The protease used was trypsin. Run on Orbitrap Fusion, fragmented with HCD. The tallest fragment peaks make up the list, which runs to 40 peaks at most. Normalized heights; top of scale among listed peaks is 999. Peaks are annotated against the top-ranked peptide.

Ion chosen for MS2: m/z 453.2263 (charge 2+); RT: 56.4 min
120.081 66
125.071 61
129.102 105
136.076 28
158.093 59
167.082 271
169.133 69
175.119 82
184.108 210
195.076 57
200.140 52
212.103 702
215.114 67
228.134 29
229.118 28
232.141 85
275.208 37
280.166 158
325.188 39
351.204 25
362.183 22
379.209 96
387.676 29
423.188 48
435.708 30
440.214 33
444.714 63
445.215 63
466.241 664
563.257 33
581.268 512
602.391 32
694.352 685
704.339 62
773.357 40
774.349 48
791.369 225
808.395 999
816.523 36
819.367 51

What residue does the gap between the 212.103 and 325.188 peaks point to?
The residue matching the gap of 113.085 is leucine or isoleucine (L/I), residue mass 113.084.

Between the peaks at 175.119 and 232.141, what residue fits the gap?
The interval measures 57.022 and matches glycine (G), residue mass 57.021.

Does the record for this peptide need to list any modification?
Modifications to report: none.

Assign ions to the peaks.
| m/z | ion |
|---|---|
| 120.08 | F immonium |
| 158.09 | y1-NH3 |
| 175.12 | y1 |
| 184.11 | a2 |
| 195.08 | b2-NH3 |
| 200.14 | internal NL-CO |
| 212.10 | b2 |
| 215.11 | y2-NH3 |
| 228.13 | internal NL |
| 229.12 | internal LD |
| 232.14 | y2 |
| 325.19 | b3 |
| 362.18 | y3-NH3 |
| 379.21 | y3 |
| 423.19 | b4-NH3 |
| 440.21 | b4 |
| 444.71 | precursor-NH3^2 |
| 445.22 | precursor-NH3^2 isotope |
| 466.24 | y4 |
| 563.26 | y5-H2O |
| 581.27 | y5 |
| 694.35 | y6 |
| 791.37 | y7-NH3 |
| 808.40 | y7 |

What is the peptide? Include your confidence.
1. PNLDSFGR - secure

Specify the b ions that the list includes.
b2, b3 and b4.

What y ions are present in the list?
y1, y2, y3, y4, y5, y6 and y7.

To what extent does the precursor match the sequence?
Taking 453.2274 as the calculated m/z, the error equals -2.5 ppm.